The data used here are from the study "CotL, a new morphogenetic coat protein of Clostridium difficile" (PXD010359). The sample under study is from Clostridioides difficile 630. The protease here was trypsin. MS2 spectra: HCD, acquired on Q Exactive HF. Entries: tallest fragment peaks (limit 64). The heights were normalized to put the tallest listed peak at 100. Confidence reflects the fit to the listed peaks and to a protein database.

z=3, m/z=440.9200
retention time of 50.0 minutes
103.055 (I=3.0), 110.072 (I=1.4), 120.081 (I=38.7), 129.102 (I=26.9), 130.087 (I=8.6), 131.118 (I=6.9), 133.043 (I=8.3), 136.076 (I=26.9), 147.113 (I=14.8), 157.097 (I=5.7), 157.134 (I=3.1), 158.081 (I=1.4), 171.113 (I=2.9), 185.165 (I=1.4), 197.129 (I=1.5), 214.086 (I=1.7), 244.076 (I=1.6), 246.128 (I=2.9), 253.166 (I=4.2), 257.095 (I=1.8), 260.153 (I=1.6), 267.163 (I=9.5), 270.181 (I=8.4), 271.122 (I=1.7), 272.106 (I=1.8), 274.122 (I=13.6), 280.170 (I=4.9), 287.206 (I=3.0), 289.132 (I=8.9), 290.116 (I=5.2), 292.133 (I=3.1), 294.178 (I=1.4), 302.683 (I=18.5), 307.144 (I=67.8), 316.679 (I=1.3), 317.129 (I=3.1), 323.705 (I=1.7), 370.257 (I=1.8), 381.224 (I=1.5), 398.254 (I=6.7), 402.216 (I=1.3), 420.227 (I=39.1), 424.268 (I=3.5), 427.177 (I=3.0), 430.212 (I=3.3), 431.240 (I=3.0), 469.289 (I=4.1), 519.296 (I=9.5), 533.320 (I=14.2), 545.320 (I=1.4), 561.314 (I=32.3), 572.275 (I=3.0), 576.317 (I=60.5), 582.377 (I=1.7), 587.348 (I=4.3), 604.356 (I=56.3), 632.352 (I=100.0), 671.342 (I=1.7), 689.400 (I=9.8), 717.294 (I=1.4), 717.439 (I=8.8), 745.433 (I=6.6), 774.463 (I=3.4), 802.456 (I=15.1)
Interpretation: LRGAYALGVIC(+57.02)K
Chance of being right: 99%
Could also be: none found
Modified residues: carbamidomethylation on C11; Molecular formula: C59H101N17O15S; Share of listed intensity explained: 81%; Species: Clostridioides difficile; Observed mass: 1319.738 Da
What each peak is:
m/z 129.102: y1-H2O
m/z 130.087: y1-NH3
m/z 133.043: C(cam) immonium
m/z 136.076: Y immonium
m/z 147.113: y1
m/z 157.097: int(GV)
m/z 171.113: int(LG)
m/z 246.128: int(IC(+57.02)-CO)
m/z 253.166: b2-NH3
m/z 260.153: y4++
m/z 270.181: int(LGV)
m/z 274.122: int(IC(+57.02))
m/z 289.132: y2-H2O
m/z 290.116: y2-NH3
m/z 307.144: y2
m/z 316.679: b6++
m/z 370.257: a4
m/z 381.224: b4-NH3
m/z 398.254: b4
m/z 402.216: y3-H2O
m/z 420.227: y3
m/z 430.212: int(GVIC(+57.02))
m/z 519.296: y4
m/z 533.320: a5
m/z 561.314: b5
m/z 576.317: y5
m/z 604.356: a6
m/z 632.352: b6
m/z 689.400: y6
m/z 717.439: a7
m/z 745.433: b7
m/z 774.463: a8
m/z 802.456: b8